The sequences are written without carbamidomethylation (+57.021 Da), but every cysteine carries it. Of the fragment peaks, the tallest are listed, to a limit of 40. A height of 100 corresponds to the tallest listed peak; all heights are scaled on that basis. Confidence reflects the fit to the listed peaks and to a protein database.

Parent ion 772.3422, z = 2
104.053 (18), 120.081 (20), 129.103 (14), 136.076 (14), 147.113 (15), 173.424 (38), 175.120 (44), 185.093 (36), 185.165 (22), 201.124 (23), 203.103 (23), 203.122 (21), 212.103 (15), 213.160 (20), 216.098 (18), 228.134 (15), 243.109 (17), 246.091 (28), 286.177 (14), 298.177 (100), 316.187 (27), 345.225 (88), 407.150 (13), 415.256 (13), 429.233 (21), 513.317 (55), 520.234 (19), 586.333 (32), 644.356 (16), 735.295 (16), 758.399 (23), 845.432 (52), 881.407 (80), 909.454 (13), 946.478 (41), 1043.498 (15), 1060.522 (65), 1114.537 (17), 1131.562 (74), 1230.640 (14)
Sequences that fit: {"MNTSTGAPPDYFDK": "weak, 60%"}
Measured neutral mass: 1542.670 Da
Labelled peaks:
104.053 → imm M
120.081 → imm F
129.103 → y1-H2O
136.076 → imm Y
147.113 → y1
246.091 → b2
881.407 → y7

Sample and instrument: Source organism: Arabidopsis thaliana. The digesting enzyme was trypsin. Instrument = Q Exactive; fragmentation = HCD.